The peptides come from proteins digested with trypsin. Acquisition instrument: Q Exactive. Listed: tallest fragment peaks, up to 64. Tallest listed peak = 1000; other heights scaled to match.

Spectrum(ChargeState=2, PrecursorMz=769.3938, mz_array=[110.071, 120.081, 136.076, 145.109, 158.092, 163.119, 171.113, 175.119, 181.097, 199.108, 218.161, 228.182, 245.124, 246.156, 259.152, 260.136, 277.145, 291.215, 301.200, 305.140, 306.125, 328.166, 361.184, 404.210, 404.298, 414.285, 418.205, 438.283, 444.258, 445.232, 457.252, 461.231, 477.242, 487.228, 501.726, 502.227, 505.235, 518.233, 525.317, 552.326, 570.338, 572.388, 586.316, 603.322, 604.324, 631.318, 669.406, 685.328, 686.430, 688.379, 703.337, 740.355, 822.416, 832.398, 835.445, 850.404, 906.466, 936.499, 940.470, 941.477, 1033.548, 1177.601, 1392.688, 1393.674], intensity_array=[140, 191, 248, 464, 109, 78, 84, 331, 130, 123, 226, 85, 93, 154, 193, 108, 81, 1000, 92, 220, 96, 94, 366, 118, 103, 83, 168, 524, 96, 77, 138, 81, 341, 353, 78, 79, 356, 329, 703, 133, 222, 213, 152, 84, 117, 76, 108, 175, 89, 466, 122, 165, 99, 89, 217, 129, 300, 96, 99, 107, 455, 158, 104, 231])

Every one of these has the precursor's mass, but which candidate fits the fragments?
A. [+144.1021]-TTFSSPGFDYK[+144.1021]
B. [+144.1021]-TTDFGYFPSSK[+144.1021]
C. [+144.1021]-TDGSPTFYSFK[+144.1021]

C, i.e. [+144.1021]-TDGSPTFYSFK[+144.1021].

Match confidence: confident
What each peak is:
ion	m/z
y1	291.215
y3	525.317
y2	438.283
y4	688.379
tag ion	145.109
y7	1033.548
b2	361.184
b4	505.235
b4-H2O	487.228
a4	477.242
imm. Y	136.076
a1	218.161
y5	835.445
imm. F	120.081
b6-H2O	685.328
b3	418.205
y9	1177.601
b1	246.156
int(PT-H2O)	181.097
b7	850.404
int(PT)	199.108
b6	703.337
a7	822.416
y6	936.499
b7-H2O	832.398
int(PT-CO)	171.113